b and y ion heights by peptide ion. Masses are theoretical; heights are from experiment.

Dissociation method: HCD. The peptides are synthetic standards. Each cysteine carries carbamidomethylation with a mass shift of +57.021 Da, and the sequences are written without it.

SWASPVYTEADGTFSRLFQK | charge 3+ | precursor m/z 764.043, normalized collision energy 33
147.113: 11 "y1"
274.119: 100 "b2"
275.171: 6 "y2"
345.156: 29 "b3"
422.240: 6 "y3"
432.188: 8 "b4"
542.301: 6 "y9++"
635.333: 6 "y11++"
691.425: 2 "y5"
699.854: 6 "y12++"
750.378: 18 "y13++"
778.457: 6 "y6"
831.910: 38 "y14++"
881.444: 10 "y15++"
925.525: 9 "y7"
929.970: 66 "y16++"
973.486: 30 "y17++"
1009.005: 27 "y18++"
1026.573: 5 "y8"
1083.595: 36 "y9"
1198.621: 19 "y10"
1269.659: 25 "y11"
1398.701: 10 "y12"
1499.749: 17 "y13"
1662.812: 9 "y14"

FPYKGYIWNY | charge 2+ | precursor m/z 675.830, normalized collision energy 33
182.081: 49 "y1"
245.128: 26 "b2"
296.124: 61 "y2"
408.192: 15 "b3"
435.231: 7 "b7++"
482.203: 10 "y3"
528.271: 11 "b8++"
536.287: 20 "b4"
585.293: 9 "b9++"
593.308: 5 "b5"
602.295: 10 "y9++"
756.372: 42 "b6"
869.456: 100 "b7"
943.467: 11 "y7"
1055.535: 47 "b8"
1106.531: 13 "y8"
1169.578: 9 "b9"
1203.583: 6 "y9"

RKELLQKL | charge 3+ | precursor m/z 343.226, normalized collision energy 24
132.102: 76 "y1"
143.105: 12 "b2++"
207.627: 44 "b3++"
251.173: 32 "y4++"
260.197: 76 "y2"
264.169: 91 "b4++"
285.203: 53 "b2"
307.715: 26 "y5++"
320.711: 47 "b5++"
372.237: 18 "y6++"
384.740: 24 "b6++"
388.255: 76 "y3"
414.246: 88 "b3"
448.787: 100 "b7++"
501.340: 100 "y4"
527.330: 79 "b4"
614.424: 26 "y5"
640.414: 53 "b5"
768.473: 88 "b6"

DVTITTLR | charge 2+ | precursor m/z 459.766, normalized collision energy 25
175.119: 2 "y1"
215.103: 36 "b2"
288.203: 2 "y2"
316.150: 20 "b3"
352.719: 8 "y6++"
389.251: 9 "y3"
429.234: 1 "b4"
490.298: 76 "y4"
603.382: 32 "y5"
704.430: 100 "y6"

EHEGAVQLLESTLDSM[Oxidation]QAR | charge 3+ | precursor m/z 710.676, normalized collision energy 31
175.119: 21 "y1"
246.156: 9 "y2"
267.109: 14 "b2"
304.645: 2 "y5++"
374.215: 12 "y3"
376.172: 33 "b7++"
396.151: 7 "b3"
432.714: 36 "b8++"
453.173: 4 "b4"
489.256: 15 "b9++"
512.740: 2 "y9++"
521.250: 10 "y4"
524.210: 23 "b5"
553.777: 9 "b10++"
597.293: 4 "b11++"
608.282: 45 "y5"
623.278: 42 "b6"
690.345: 2 "y12++"
723.309: 98 "y6"
751.337: 100 "b7"
836.393: 55 "y7"
864.421: 98 "b8"
932.459: 2 "y17++"
937.441: 23 "y8"
977.505: 27 "b9"
1000.989: 3 "y18++"
1024.473: 46 "y9"
1106.548: 15 "b10"
1153.515: 34 "y10"
1266.599: 7 "y11"

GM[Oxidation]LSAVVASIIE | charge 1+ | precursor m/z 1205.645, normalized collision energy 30
205.064: 24 "b2"
318.148: 24 "b3"
476.217: 47 "b5"
575.286: 100 "b6"
674.354: 38 "b7"
745.391: 41 "b8"
832.423: 19 "b9"

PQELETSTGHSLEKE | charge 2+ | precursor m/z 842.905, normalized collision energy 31
148.060: 3 "y1"
226.119: 100 "b2"
276.155: 35 "y2"
355.161: 87 "b3"
405.198: 13 "y3"
468.245: 34 "b4"
518.282: 10 "y4"
584.267: 7 "b11++"
597.288: 19 "b5"
605.314: 18 "y5"
640.810: 4 "b12++"
698.336: 5 "b6"
705.331: 11 "b13++"
742.373: 7 "y6"
769.378: 17 "b14++"
785.368: 15 "b7"
794.378: 7 "y14++"
799.394: 15 "y7"
900.442: 15 "y8"
987.474: 20 "y9"
1080.496: 10 "b10"
1088.522: 35 "y10"
1167.528: 7 "b11"
1217.564: 34 "y11"
1280.612: 8 "b12"
1330.649: 25 "y12"
1409.654: 8 "b13"
1459.691: 29 "y13"

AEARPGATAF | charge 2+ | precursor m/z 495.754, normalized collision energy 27
166.086: 95 "y1"
201.087: 20 "b2"
237.123: 44 "y2"
272.124: 3 "b3"
327.172: 3 "b7++"
338.171: 4 "y3"
377.696: 23 "b8++"
413.214: 26 "b9++"
428.225: 23 "b4"
563.282: 14 "y6"
582.299: 5 "b6"
653.337: 30 "b7"
719.383: 6 "y7"
754.384: 86 "b8"
790.421: 43 "y8"
825.421: 100 "b9"
919.463: 3 "y9"

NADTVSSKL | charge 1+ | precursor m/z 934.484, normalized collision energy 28
186.087: 22 "b2"
260.197: 19 "y2"
301.114: 16 "b3"
347.229: 20 "y3"
402.162: 72 "b4"
434.261: 100 "y4"
501.230: 37 "b5"
533.329: 24 "y5"
588.262: 33 "b6"
634.377: 44 "y6"
675.294: 18 "b7"
749.404: 23 "y7"
803.389: 20 "b8"
820.441: 10 "y8"

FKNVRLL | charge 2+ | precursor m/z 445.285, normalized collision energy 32
132.102: 3 "y1"
245.186: 2 "y2"
276.171: 5 "b2"
323.195: 3 "b5++"
371.750: 15 "y6++"
390.214: 2 "b3"
401.287: 5 "y3"
500.355: 13 "y4"
614.398: 100 "y5"
645.383: 1 "b5"
742.493: 15 "y6"

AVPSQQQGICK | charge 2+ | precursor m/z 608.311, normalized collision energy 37
147.113: 16 "y1"
171.113: 18 "b2"
307.143: 87 "y2"
420.228: 8 "y3"
431.216: 2 "y7++"
474.732: 2 "y8++"
477.249: 51 "y4"
523.258: 89 "y9++"
605.308: 26 "y5"
733.366: 29 "y6"
739.373: 15 "b7"
861.425: 27 "y7"
948.457: 100 "y8"
1045.510: 50 "y9"